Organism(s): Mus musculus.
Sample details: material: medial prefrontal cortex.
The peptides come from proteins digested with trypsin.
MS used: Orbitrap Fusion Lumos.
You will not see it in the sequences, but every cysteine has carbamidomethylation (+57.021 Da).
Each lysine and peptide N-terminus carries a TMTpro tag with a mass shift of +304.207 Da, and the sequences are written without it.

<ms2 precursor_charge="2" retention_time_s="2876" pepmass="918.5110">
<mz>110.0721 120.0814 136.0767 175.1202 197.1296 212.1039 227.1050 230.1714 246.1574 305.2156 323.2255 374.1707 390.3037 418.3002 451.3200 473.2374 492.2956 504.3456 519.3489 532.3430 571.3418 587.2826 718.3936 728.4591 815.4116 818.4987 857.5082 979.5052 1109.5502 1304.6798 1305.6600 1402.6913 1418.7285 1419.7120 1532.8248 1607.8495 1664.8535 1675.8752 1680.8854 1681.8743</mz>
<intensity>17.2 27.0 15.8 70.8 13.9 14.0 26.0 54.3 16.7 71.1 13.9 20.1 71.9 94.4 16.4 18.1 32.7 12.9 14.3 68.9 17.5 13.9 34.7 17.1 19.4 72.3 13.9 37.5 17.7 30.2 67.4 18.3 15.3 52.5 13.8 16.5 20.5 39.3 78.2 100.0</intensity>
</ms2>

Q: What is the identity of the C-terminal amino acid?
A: Arginine (R).

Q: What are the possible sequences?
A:
  INPVEFNPEFVAR (0.99)

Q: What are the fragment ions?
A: 418.3002 is b_1, 390.3037 is a_1, 305.2156 is cleaved tag, 175.1202 is y_1, 532.3430 is b_2, 979.5052 is y_8, 718.3936 is y_6, 492.2956 is y_4, 1304.6798 is y_11, 120.0814 is imm F, 227.1050 is int(PE), 374.1707 is int(PEF), 815.4116 is y_7-NH3, 728.4591 is b_4, 246.1574 is y_2, 1418.7285 is y_12, 212.1039 is int(NP), 197.1296 is int(PV), 857.5082 is b_5, 587.2826 is int(PVEFN), 504.3456 is a_2